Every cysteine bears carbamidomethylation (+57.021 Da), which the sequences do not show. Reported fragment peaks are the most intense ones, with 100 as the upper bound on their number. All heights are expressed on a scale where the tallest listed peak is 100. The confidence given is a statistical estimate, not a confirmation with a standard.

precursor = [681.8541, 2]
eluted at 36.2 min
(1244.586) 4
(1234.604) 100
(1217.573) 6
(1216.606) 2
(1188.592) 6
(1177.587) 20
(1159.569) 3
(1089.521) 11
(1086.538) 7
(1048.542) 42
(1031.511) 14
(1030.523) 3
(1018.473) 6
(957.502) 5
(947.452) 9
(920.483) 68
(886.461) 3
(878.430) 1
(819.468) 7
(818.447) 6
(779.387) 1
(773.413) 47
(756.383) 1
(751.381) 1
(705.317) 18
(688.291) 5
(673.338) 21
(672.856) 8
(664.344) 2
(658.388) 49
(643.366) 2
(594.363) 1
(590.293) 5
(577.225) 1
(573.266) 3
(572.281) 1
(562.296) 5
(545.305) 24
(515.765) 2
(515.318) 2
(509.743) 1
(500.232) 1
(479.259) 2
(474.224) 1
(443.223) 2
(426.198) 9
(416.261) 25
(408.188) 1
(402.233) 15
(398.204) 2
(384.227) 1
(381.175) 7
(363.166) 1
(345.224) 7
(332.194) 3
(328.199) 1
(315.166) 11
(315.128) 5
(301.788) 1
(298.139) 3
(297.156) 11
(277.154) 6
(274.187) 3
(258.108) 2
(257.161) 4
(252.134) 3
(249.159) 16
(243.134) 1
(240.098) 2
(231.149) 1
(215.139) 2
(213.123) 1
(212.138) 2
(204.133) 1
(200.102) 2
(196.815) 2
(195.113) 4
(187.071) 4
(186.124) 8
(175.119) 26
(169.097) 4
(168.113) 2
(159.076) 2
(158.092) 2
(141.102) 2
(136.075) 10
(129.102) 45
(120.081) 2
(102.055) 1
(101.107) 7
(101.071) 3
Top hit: KGEQFDIEAAVR (very strong, 99%)
PTMs: none; Theoretical neutral mass: 1361.6939 Da; Mass error: -0.2 ppm; Cleavages seen: 11 of 11; Protein match: Ribokinase (SMACR_01807, A0A8S9A899); Protein positions: 298-309; Taxon: Sordaria macrospora; Neutral mass: 1361.694 Da
Marked peaks:
- y11, 1234.604
- y8, 920.483
- y6, 658.388
- y7, 773.413
- y9, 1048.542
- y1, 175.119
- y4, 416.261
- y5, 545.305
- precursor-NH3^2, 673.338
- y10, 1177.587
- b6, 705.317
- y9-NH3, 1031.511
- b3, 315.166
- b3-H2O, 297.156
- b10, 1089.521
- b8, 947.452
- b4-NH3, 426.198
- b2, 186.124
- a1, 101.107
- y3, 345.224
- y11-NH3, 1217.573
- b11, 1188.592
- b5, 590.293
- a5, 562.296
- internal-GEQ, 315.128
- b6-NH3, 688.291
- b2-NH3, 169.097
- internal-GE, 187.071
- y2-NH3, 257.161
- y2, 274.187
- b3-NH3, 298.139
- y10-H2O, 1159.569
- b5-NH3, 573.266
- imm(Q), 101.071
- y9-H2O, 1030.523
- b4, 443.223
- imm(F), 120.081
- y1-NH3, 158.092
- b2-H2O, 168.113
- internal-GE-CO, 159.076
- internal-EQ, 258.108
- y9-H2O^2, 515.765
- internal-IE-CO, 215.139
- internal-EQ-H2O, 240.098
- b8^2, 474.224
- imm(E), 102.055
- y3-NH3, 328.199
- y7-NH3, 756.383
- internal-IE, 243.134
- b5-H2O, 572.281
- b9^2, 509.743

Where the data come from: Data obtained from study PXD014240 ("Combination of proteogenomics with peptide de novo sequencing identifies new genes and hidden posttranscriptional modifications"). The sample analysed here came from Sordaria macrospora. Conditions of this sample: strain: R19027 (wild type); genotype: wild type; genome: PRJNA391581; material: mycelium; time: 7 days; medium: BMM liquid medium; method: trypsin digestion, pH 8. Proteolytic enzyme: trypsin.